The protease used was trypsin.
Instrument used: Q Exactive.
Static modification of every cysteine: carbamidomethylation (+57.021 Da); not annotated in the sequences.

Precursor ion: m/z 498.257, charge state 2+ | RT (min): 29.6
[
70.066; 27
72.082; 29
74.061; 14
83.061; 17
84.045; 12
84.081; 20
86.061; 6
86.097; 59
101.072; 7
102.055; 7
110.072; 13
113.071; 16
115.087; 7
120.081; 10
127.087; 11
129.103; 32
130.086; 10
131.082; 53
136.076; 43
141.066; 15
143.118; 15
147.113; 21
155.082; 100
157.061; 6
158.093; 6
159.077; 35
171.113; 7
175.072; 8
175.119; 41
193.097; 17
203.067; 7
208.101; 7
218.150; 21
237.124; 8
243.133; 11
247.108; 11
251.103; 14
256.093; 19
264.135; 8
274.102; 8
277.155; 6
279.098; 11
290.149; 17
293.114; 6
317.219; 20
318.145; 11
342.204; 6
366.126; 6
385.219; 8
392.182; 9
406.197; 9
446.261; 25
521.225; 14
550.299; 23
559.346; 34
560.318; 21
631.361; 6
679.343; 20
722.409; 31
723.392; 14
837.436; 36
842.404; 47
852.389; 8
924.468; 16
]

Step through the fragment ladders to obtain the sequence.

In neutral form, the 2+ precursor at m/z 498.257 has a mass of 994.499 Da.

Here is the y series, read from the C-terminus and starting from water plus a proton (19.018):
y1 147.113: +128.095 = K
y2 218.150: +71.037 = A
y3 317.219: +99.069 = V
y4 446.261: +129.042 = E
y5 559.346: +113.085 = L/I
y6 722.409: +163.063 = Y
y7 837.436: +115.027 = D
y8 924.468: +87.032 = S
MH+ minus the last y ion: 71.04 = A

b series from the N-terminal end, starting value H+ (1.007):
b2 159.077: +158.070 = a gap, perhaps A + S, or G + T
b3 274.102: +115.025 = D

Sequence matched: ASDYLEVAK (theoretical mass 994.497 Da). Telling L from I takes more than these masses.

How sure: 99%
Assigned peaks:
- 86.097: Imm-L/I
- 131.082: a2
- 136.076: Imm-Y
- 837.436: y7
- 159.077: b2
- 559.346: y5
- 129.103: y1-H2O
- 722.409: y6
- 72.082: Imm-V
- 446.261: y4
- 147.113: y1
- 218.150: y2
- 317.219: y3
- 84.081: Imm-K-NH3
- 256.093: b3-H2O
- 924.468: y8
- 143.118: internal VA-CO
- 141.066: b2-H2O
- 521.225: internal DYLE
- 251.103: internal DY-CO
- 84.045: Imm-E-H2O
- 279.098: internal DY
- 243.133: internal LE
- 130.086: y1-NH3
- 406.197: internal YLE
- 392.182: internal DYL
- 274.102: b3
- 175.072: internal SD-CO
- 102.055: Imm-E
- 171.113: internal VA
- 203.067: internal SD
- 277.155: internal YL
- 342.204: internal LEV